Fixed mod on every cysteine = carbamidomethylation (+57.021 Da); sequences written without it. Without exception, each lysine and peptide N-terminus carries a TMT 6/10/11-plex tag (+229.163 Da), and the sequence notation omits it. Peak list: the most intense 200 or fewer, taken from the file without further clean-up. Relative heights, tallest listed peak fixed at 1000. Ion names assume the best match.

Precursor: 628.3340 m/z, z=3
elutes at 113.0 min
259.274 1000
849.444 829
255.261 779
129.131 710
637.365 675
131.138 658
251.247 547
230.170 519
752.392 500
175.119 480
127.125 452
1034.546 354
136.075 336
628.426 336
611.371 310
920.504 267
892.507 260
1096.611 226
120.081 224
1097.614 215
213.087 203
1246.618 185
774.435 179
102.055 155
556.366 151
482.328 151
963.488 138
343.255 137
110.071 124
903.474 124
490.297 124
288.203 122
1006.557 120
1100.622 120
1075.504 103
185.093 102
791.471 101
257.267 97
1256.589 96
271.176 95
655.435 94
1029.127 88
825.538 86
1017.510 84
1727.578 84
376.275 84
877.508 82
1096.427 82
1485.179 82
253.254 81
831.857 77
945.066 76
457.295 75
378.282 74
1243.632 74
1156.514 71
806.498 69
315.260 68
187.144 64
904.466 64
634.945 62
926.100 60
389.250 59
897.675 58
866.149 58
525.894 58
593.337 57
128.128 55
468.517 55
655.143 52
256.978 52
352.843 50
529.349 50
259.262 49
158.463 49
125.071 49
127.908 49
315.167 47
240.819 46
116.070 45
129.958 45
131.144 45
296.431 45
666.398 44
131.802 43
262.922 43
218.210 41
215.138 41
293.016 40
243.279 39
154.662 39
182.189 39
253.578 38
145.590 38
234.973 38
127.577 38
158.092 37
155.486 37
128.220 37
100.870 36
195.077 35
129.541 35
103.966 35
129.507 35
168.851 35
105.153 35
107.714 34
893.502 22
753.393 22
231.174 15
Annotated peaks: {"175.119": "y1", "288.203": "y2", "389.250": "y3", "490.297": "y4", "637.365": "y5", "752.392": "y6", "849.444": "y7", "963.488": "y8", "920.504": "b5", "1034.546": "b6", "1246.618": "b8", "158.092": "y1-NH3", "271.176": "y2-NH3", "1075.504": "y9-NH3", "482.328": "b2-NH3", "611.371": "b3-NH3", "774.435": "b4-NH3", "903.474": "b5-NH3", "1017.510": "b6-NH3", "892.507": "a5", "1006.557": "a6", "185.093": "internal PD-CO", "187.144": "internal TL-CO", "213.087": "internal PD", "215.138": "internal TL", "102.055": "imm. E", "120.081": "imm. F", "136.075": "imm. Y", "230.170": "intact tag", "127.125": "reporter", "128.128": "reporter", "129.131": "reporter", "131.138": "reporter", "131.144": "reporter", "231.174": "intact tag isotope", "753.393": "y6 isotope", "893.502": "a5 isotope"}
Sequence: RLEYENPDFTTLR 95%
Modified residues: only the fixed ones
Theoretical neutral mass: 1881.9788 Da
Precursor mass error: +0.7 ppm
Backbone bonds with an ion: 8 of 12
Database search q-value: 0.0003
Protein match: EGF-like domain-containing protein (MGAL_10B005102, A0A8B6H0Z9)
Residues: 425-437
Measured neutral mass: 1881.980 Da
Residues the ladder does not order: R1-E5

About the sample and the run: The sample was obtained from Mytilus galloprovincialis. Recorded for this sample: run type: fraction series; material: gills; mixed conditions: control, solvent control (acetone) and TDCPP 10 µg/L at 7 and 28 days; extract: high pH reversed-phase peptide fraction; fraction: fraction 4. The digest was prepared with trypsin. Recorded on LTQ Orbitrap Elite.